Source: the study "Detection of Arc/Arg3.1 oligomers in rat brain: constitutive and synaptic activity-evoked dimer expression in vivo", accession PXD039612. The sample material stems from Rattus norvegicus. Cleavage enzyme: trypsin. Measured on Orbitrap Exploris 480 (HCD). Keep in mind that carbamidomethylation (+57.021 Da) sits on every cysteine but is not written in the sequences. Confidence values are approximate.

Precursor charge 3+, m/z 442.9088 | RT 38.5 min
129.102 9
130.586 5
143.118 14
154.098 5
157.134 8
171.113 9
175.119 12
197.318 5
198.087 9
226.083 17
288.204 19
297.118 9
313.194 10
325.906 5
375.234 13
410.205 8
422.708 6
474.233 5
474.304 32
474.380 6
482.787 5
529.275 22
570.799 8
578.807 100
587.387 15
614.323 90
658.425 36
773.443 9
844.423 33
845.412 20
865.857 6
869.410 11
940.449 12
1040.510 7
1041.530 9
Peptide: VAVGRPSNEELR (high)
Molecular formula: C55H95N19O19; Monoisotopic mass: 1325.7052 Da; Bond coverage: 6 of 11; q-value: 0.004; Source protein: Septin-11 (Septin11, B3GNI6); Neutral mass: 1325.705 Da
Fragment ions:
| m/z | ion |
|---|---|
| 143.118 | a2 |
| 171.113 | b2 |
| 175.119 | y1 |
| 288.204 | y2 |
| 422.708 | y7(2+) |
| 529.275 | y9(2+) |
| 578.807 | y10(2+) |
| 614.323 | y11(2+) |
| 844.423 | y7 |
| 1040.510 | y9-17 |